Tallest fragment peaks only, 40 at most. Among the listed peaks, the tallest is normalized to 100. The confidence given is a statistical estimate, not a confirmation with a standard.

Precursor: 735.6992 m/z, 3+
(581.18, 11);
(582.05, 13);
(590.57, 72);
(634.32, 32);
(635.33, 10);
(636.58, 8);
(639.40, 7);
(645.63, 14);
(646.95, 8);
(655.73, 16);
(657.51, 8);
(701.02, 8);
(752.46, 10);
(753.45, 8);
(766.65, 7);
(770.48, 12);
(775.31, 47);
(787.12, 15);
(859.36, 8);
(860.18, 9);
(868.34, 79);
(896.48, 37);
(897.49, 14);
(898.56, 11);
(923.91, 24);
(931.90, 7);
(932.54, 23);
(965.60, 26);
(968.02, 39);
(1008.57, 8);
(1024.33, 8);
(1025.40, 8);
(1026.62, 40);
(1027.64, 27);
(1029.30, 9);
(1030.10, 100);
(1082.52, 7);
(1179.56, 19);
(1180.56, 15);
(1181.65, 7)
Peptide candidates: {"GTLAQWLKQPGEYVNKDEE": "very high, 99%"}
Chemical formula: C98H149N25O33
Mass error: +0.4 ppm
Backbone bonds with an ion: 9 of 18
From protein: Probable dihydrolipoyllysine-residue succinyltransferase component of 2-oxoglutarate dehydrogenase complex, mitochondrial (kgd2, O94681)
Location: 57-75
Protein's organism: Schizosaccharomyces pombe
Neutral mass: 2204.076 Da
What each peak is:
868.34 → y14^2
590.57 → y10^2
775.31 → y13^2
1026.62 → b9
896.48 → y7
634.32 → y5
1027.64 → b9 iso1
1179.56 → y10
655.73 → b12^2
1180.56 → y10 iso1
897.49 → y7 iso1
770.48 → b7
752.46 → b7-H2O
635.33 → y5 iso1
1008.57 → b9-H2O
1024.33 → y17^2
657.51 → b6
931.90 → y15^2
1082.52 → y9
639.40 → b6-H2O

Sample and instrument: Organism: Schizosaccharomyces pombe OY26. Experimental condition: strain: oy26; material: whole cell lysate; extract: in-gel digest with GluC. Proteins were cut into peptides with Glu-C. Mass spectrometer LTQ Orbitrap Elite, fragmentation CID. The fragment scans are low resolution (about ±0.5 m/z).